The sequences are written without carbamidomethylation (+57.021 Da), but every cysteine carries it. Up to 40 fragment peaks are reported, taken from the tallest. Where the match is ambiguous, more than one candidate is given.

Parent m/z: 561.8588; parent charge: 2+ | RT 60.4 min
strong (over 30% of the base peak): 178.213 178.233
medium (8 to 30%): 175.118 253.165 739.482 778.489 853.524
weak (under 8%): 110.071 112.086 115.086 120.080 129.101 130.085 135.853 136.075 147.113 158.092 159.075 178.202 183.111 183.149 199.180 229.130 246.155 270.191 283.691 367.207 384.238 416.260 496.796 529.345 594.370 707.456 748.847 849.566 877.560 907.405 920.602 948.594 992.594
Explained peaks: [(112.086, "imm. R-NH3"), (158.092, "y1-NH3"), (175.118, "y1"), (229.130, "y2-NH3"), (246.155, "y2"), (253.165, "b2-NH3"), (270.191, "b2"), (367.207, "b3-NH3"), (384.238, "b3"), (416.260, "y4"), (496.796, "y9-NH3++"), (529.345, "y5"), (594.370, "b5"), (707.456, "b6"), (739.482, "y7"), (778.489, "b7"), (849.566, "a8"), (853.524, "y8"), (877.560, "b8"), (920.602, "a9"), (948.594, "b9"), (992.594, "y9-NH3")]
Top hit: LRNPLLAVAR, firm, 99%
Calculated monoisotopic mass: 1121.7033 Da | Mass error: -0.2 ppm | Precursor neutral mass: 1121.703 Da

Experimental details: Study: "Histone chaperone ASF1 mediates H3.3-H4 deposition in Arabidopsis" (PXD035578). Sample source (organism): Arabidopsis thaliana. Recorded for this sample: strain: Col-0; method: IP-MS, 140 min gradient, Orbitrap. The peptides result from digestion with trypsin. Fragmentation: HCD.